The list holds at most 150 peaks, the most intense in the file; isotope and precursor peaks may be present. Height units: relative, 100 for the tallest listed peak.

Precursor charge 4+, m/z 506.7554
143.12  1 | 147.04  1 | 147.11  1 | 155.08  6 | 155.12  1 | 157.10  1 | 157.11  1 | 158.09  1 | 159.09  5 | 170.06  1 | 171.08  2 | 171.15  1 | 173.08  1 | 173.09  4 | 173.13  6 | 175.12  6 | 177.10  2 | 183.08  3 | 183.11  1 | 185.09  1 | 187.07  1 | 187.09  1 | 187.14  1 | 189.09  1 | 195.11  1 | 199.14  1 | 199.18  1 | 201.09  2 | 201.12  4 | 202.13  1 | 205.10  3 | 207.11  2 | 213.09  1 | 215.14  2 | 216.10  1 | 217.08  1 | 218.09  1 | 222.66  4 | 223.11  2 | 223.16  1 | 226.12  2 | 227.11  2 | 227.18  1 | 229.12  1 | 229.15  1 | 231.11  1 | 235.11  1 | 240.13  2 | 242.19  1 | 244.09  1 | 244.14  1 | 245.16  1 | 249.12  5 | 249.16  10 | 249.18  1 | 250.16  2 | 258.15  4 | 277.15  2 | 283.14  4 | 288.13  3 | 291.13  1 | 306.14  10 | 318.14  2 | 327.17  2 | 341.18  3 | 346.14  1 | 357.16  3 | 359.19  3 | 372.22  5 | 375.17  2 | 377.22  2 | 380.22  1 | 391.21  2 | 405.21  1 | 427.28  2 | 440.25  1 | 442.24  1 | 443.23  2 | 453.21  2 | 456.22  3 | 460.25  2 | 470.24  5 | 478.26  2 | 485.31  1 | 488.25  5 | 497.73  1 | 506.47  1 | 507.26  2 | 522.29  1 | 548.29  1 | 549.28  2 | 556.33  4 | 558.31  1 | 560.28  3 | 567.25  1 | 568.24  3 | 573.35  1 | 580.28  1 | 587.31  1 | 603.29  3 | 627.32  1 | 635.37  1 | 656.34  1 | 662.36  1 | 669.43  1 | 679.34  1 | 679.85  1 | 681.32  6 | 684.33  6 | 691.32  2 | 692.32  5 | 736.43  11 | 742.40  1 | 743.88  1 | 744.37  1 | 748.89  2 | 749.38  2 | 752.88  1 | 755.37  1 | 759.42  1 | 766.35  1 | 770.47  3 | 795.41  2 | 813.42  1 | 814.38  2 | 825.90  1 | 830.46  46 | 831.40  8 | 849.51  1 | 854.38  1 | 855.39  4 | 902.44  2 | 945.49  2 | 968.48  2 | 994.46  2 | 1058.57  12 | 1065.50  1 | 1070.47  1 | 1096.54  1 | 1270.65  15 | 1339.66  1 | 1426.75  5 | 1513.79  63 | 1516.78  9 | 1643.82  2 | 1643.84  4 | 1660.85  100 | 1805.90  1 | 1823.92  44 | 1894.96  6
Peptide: EAYFSRPDIDAWELRR
Probability correct: 99%
PTMs: none; Elemental formula: C91H134N26O27; Bond coverage: 14 of 15; Measured neutral mass: 2022.992 Da; Specificity: one end was not made by the enzyme; Residues the ladder does not order: L14-R15
Peak annotations:
y1 175.12
y3 2+ 222.66
y4 573.35
y5 759.42
y5 2+ 380.22
y6 830.46
y7 945.49
y8 1058.57
y9 2+ 587.31
y10 1270.65
y11 1426.75
y12 1513.79
y13 1660.85
y14 1823.92
y15 1894.96
b2 201.09
y1-H2O 157.11
y1-NH3 158.09
y3-NH3 427.28
y4-NH3 556.33
y5-NH3 742.40
y10-NH3 2+ 627.32
y12-NH3 2+ 748.89
y13-NH3 1643.84
y14-H2O 1805.90
b2-H2O 183.08
b3-H2O 346.14
a2 173.09
internal PD-CO 185.09
internal DA 187.07
internal DI-CO 201.12
internal AY-CO 207.11
internal PD 213.09
internal DI 229.12
internal AY 235.11
internal SR 244.14
internal FSR 391.21
internal SRPD 456.22
imm. W 159.09
internal DI-CO isotope 202.13
y3 2+ isotope 223.16

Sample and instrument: Origin (species): Nematostella vectensis. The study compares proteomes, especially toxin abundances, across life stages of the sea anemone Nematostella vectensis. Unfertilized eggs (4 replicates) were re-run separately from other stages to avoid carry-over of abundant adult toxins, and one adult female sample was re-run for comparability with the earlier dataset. Proteolytic enzyme: trypsin. Instrument = Q Exactive. Peaks come from MaxQuant's processed lists, in which most multiply charged fragments are given as 1+.